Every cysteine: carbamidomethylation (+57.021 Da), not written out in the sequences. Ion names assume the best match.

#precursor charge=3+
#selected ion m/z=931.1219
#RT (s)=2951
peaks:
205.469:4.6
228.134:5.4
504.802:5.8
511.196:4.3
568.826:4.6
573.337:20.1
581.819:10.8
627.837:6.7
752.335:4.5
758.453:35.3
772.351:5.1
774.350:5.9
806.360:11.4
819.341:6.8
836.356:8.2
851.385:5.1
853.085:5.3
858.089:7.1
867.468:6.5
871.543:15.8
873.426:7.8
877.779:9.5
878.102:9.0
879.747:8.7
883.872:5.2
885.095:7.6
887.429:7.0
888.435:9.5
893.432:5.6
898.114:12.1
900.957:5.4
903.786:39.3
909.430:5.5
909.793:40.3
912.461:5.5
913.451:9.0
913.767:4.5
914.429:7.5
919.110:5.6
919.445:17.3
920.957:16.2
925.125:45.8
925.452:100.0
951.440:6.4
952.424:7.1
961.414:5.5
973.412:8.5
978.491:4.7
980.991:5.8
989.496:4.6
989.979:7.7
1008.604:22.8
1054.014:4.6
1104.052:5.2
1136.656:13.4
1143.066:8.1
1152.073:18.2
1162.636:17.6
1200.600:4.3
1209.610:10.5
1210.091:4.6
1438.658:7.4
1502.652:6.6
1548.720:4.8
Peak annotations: none made
Ranking: unknown
Precursor neutral mass: 2790.344 Da

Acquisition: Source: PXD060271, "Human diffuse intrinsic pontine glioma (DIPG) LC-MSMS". Species: Homo sapiens. Enzyme used for proteolysis: trypsin. Instrument and fragmentation method: Q Exactive HF, HCD.